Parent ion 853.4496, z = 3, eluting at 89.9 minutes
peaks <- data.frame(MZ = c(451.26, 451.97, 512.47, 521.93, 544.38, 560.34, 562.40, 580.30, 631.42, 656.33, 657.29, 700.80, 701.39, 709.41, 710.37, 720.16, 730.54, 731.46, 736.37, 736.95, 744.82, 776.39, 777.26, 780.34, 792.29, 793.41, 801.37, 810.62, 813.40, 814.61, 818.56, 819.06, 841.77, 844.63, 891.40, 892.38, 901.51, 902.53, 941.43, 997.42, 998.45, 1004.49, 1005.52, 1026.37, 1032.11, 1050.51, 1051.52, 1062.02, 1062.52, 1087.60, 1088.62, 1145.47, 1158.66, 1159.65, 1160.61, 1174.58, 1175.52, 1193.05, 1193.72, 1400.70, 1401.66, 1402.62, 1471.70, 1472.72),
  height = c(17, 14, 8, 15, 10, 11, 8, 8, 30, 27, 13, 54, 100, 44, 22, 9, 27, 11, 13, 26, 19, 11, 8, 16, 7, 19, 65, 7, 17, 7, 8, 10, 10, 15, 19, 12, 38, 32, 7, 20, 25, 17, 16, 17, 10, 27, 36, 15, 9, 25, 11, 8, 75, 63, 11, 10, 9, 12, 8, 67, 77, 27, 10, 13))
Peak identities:
  776.39 y6
  891.40 y7 +D
  1004.49 y8 +L
  1174.58 y10 +GL
  1400.70 y12 +PE
  700.80 y12²⁺
  1471.70 y13 +A
  736.37 y13²⁺
  560.34 b3 +[TMTpro]-LAA
  631.42 b4 +A
  730.54 b5 +V
  844.63 b6 +N
  901.51 b7 +G
  1087.60 b8 +W
  1158.66 b9 +A
  1062.02 y20-H2O²⁺
  731.46 b5+i
  892.38 y7+i
  1088.62 b8+i
  1159.65 b9+i
  1175.52 y10+i
Match: [TMTpro]-LAAAVNGWAPEGLLDTYHAER
Est. probability: 0.99
Mods: a TMTpro tag on the N-terminus | Molecular formula: C109[13C]7H177N29[15N]2O34 | Monoisotopic mass: 2557.3250 Da | Precursor mass error: +0.8 ppm | Matched intensity: 39% | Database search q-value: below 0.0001 | Source protein: Rifampin monooxygenase (KY5_0184, A0A291Q0U3) | Location: 304-324 | Organism: Streptomyces formicae | Observed mass: 2557.327 Da | Residues the ladder does not order: L1-A3, P10-E11, G12-L13, T16-R21

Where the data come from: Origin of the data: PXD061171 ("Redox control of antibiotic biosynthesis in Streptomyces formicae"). Species sampled: Streptomyces formicae. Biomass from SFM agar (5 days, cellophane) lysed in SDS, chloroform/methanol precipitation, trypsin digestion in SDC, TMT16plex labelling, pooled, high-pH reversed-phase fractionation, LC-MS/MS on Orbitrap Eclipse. Conditions of this sample: material: whole-cell biomass; medium: SFM agar; time: 5 days growth. The protease used was trypsin. Precursors were fragmented using CID; instrument: Orbitrap Eclipse. Fragment masses are of low resolution, good to about 0.5 m/z.